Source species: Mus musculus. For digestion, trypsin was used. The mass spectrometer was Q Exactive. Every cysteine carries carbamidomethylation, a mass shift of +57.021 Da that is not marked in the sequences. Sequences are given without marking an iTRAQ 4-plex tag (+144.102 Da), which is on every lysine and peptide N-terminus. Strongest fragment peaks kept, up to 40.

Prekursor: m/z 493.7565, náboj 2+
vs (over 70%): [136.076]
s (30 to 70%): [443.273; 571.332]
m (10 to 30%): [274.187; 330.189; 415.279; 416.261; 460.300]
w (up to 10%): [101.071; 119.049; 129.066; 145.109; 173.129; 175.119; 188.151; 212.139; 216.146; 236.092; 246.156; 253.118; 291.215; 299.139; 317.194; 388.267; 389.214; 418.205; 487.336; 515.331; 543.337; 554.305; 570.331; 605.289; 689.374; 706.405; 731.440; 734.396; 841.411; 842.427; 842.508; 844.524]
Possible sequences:
- ANLQYYA: 90%
Modifications: only the fixed ones | Molecular formula: C43[13C]3H67N10[15N]O13 | Theoretical neutral mass: 985.4991 Da | Mass error: -0.6 ppm | Explained intensity: 69% | Measured neutral mass: 985.498 Da
What each peak is: 136.076 -> imm. Y; 571.332 -> b4; 443.273 -> b3; 330.189 -> b2; 415.279 -> a3; 543.337 -> a4; 253.118 -> y2; 734.396 -> b5; 145.109 -> whole tag; 216.146 -> b1; 554.305 -> b4-NH3; 101.071 -> imm. Q; 188.151 -> a1